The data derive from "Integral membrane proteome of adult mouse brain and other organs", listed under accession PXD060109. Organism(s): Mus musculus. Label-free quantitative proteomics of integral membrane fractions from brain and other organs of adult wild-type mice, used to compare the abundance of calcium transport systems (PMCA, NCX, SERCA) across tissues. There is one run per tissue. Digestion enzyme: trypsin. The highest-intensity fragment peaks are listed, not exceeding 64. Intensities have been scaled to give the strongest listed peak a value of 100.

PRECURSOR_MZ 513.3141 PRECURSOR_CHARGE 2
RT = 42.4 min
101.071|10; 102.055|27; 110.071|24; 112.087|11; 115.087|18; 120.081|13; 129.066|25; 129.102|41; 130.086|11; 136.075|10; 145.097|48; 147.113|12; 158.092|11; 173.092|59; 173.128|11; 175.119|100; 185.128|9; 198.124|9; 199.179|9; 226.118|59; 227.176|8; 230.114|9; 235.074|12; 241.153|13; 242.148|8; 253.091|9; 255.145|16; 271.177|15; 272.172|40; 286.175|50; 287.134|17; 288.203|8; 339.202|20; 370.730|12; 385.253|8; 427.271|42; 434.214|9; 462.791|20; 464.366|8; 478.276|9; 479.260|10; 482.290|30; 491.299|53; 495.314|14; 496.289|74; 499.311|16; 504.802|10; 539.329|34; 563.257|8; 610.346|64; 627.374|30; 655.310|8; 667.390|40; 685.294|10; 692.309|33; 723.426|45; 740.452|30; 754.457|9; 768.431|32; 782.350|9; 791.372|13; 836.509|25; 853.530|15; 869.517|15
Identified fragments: 101.07 is imm(Q); 112.09 is imm(R-NH3); 145.10 is a2; 158.09 is y1-NH3; 173.09 is b2; 175.12 is y1; 185.13 is AL internal; 199.18 is LL-CO internal; 227.18 is LL internal; 242.15 is LQ internal; 255.15 is y2-NH3; 272.17 is y2; 286.18 is b3; 370.73 is y6 2+; 427.27 is y7 2+; 462.79 is y8 2+; 482.29 is y4-NH3; 499.31 is y4; 504.80 is parent-NH3 2+; 610.35 is y5-NH3; 627.37 is y5; 723.43 is y6-NH3; 740.45 is y6; 754.46 is b7; 836.51 is y7-NH3; 853.53 is y7
Match: TALLQARPR [99%]
Modified residues: none
Molecular formula: C44H80N16O12
Monoisotopic mass: 1024.6142 Da
Error: -0.5 ppm
Share of listed intensity explained: 49%
From protein: Sideroflexin-5 (Sfxn5, Q925N0)
Residues: 279-287
Precursor neutral mass: 1024.614 Da
Order taken from the database: A6-R7